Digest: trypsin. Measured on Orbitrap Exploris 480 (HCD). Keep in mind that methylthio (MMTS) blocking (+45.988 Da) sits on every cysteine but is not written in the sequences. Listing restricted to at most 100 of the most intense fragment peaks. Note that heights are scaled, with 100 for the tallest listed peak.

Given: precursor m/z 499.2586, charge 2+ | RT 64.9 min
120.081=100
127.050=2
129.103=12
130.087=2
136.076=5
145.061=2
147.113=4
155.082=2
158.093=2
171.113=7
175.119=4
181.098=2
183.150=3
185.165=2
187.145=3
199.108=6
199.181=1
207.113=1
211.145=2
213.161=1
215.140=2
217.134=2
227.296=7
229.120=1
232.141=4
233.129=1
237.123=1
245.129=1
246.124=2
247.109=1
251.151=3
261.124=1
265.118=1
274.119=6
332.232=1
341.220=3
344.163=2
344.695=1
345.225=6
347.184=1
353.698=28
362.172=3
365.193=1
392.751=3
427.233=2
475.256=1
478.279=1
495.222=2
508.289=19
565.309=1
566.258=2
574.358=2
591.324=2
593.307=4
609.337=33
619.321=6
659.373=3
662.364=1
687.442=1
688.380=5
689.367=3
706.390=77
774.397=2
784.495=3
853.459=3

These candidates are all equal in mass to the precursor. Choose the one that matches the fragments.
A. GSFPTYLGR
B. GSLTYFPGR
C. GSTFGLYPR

GSFPTYLGR, candidate A. Matched b and y ions by option: 10 for A, 5 for B and 4 for C.

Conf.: 0.99
Identified fragments: 120.081 = Imm-F | 706.390 = y6 | 609.337 = y5 | 353.698 = y6(2+) | 508.289 = y4 | 171.113 = internal LG | 274.119 = b3-18 | 345.225 = y3 | 199.108 = internal PT | 136.076 = Imm-Y | 688.380 = y6-18 | 175.119 = y1 | 232.141 = y2 | 853.459 = y7 | 362.172 = internal PTY | 689.367 = y6-17 | 344.163 = internal PTY-18 | 145.061 = b2 | 217.134 = internal FP-28 | 181.098 = internal PT-18 | 127.050 = b2-18 | 591.324 = y5-18 | 158.093 = y1-17 | 427.233 = y7(2+) | 237.123 = internal TY-28 | 265.118 = internal TY | 344.695 = y6-18(2+) | 475.256 = internal PTYL | 247.109 = internal TY-18 | 245.129 = internal FP